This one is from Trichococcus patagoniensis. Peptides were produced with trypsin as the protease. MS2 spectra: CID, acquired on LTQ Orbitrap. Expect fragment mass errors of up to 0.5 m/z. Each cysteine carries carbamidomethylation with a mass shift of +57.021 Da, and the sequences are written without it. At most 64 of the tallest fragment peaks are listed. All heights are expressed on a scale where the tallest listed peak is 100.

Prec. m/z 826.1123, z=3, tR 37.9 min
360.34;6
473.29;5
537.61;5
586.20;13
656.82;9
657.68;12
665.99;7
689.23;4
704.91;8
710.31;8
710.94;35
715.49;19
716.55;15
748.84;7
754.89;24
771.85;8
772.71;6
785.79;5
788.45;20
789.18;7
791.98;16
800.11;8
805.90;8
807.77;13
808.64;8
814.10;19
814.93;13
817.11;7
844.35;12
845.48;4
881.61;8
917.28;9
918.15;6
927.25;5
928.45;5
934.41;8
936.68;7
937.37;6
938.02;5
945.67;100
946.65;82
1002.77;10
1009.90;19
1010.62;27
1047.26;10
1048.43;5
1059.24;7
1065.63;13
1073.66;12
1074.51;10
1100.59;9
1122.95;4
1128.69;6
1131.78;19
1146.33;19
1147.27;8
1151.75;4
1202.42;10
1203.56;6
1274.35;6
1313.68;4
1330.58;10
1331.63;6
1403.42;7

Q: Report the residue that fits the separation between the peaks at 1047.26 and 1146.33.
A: The interval measures 99.07 and matches valine (V), residue mass 99.07.

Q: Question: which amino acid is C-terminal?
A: Arginine, i.e. R.

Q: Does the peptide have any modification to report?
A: None.

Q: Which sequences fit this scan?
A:
  LTDQKGYQLVQEKTEELLNAR	99%

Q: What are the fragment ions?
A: 844.35 is y7 | 1073.66 is y9 | 1202.42 is y10 | 1330.58 is y11 | 665.99 is y11(2+) | 771.85 is y13(2+) | 1009.90 is y17(2+) | 1131.78 is y19(2+) | 754.89 is y19(3+) | 934.41 is b8 | 1047.26 is b9 | 1146.33 is b10 | 1403.42 is b12 | 817.11 is b14(2+) | 881.61 is b15(2+) | 1002.77 is b17(2+) | 1059.24 is b18(2+) | 1151.75 is b20(2+) | 656.82 is y11-18(2+) | 789.18 is b7-17 | 807.77 is b14-18(2+) | 586.20 is y5 or b5 | 715.49 is y12(2+) or y6 | 788.45 is y20(3+) or b7-18 | 917.28 is b8-17 or y15(2+) | 845.48 is y7 iso1 | 1048.43 is b9 iso1 | 1147.27 is b10 iso1 | 1203.56 is y10 iso1 | 1331.63 is y11 iso1

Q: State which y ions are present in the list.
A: y7, y9, y10, y11, y13, y17 and y19.